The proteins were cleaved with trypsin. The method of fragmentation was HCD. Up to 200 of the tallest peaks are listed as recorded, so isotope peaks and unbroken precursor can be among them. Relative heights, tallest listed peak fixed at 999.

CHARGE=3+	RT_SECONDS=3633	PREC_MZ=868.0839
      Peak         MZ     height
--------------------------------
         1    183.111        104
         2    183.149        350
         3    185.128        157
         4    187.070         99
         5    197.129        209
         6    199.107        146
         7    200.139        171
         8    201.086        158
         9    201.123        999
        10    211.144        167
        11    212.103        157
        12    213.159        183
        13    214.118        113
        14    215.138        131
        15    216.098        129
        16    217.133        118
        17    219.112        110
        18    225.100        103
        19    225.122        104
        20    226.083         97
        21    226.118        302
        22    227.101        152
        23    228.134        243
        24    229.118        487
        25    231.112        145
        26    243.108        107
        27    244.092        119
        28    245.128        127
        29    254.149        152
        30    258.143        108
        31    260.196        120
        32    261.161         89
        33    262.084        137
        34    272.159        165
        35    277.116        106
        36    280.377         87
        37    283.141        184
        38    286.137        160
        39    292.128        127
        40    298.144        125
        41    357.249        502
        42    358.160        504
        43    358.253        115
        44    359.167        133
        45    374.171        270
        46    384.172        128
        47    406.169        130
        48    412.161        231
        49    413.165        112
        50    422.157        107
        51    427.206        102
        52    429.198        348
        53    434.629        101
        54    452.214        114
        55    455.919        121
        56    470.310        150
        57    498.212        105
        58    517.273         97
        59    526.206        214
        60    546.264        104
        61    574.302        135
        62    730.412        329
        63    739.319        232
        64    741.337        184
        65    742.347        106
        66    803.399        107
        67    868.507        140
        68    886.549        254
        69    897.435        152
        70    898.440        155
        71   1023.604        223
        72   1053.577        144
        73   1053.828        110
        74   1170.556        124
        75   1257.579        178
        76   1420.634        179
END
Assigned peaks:
y3 427.206
y5 741.337
y7 897.435
y9 1170.556
y10 1257.579
y11 1420.634
b2 187.070
b3 244.092
b3-18 226.083
a3 216.098
y5 isotope 742.347
y7 isotope 898.440
Possible sequences: {"GEGPAIGIDLGTTYSC(pam)VGVWQHDR": "40%"}
Precursor neutral mass: 2601.230 Da